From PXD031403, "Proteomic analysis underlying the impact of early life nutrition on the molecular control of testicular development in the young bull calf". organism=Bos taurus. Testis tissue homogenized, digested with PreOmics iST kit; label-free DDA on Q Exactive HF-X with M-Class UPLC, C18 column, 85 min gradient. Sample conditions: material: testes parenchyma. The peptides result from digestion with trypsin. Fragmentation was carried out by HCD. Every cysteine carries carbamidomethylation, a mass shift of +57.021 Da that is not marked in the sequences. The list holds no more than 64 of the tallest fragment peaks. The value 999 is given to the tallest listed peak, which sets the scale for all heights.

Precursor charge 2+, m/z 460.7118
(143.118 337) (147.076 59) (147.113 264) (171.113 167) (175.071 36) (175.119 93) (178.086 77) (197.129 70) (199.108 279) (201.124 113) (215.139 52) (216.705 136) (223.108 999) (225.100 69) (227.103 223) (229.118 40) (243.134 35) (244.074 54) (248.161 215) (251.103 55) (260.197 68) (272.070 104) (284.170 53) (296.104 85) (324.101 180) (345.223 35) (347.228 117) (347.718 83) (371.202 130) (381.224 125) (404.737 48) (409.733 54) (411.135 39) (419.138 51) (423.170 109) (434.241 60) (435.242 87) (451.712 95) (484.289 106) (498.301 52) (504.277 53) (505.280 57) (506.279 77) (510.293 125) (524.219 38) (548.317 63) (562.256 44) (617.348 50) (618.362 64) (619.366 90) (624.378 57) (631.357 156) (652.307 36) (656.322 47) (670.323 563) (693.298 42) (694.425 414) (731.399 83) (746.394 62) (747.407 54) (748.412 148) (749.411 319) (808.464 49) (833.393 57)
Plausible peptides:
- SYCYVTK: 0.99
Modified residues: only the fixed ones; Molecular formula: C41H61N9O13S; Monoisotopic mass: 919.4110 Da; Explained intensity: 35%; Bonds covered: 6 of 6; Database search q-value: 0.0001; Source protein: Isopentenyl-diphosphate Delta-isomerase 1 (IDI1, Q1LZ95); Residues: 170-176; Protein's organism: Bos taurus; Measured neutral mass: 919.409 Da; Residues the ladder does not order: none
Peak labels:
  147.113 y1
  223.108 a2
  248.161 y2
  251.103 b2
  347.228 y3
  411.135 b3
  423.170 int CYV
  451.712 p-H2O(2+)
  510.293 y4
  524.219 int CYVT
  652.307 y5-H2O
  670.323 y5
  833.393 y6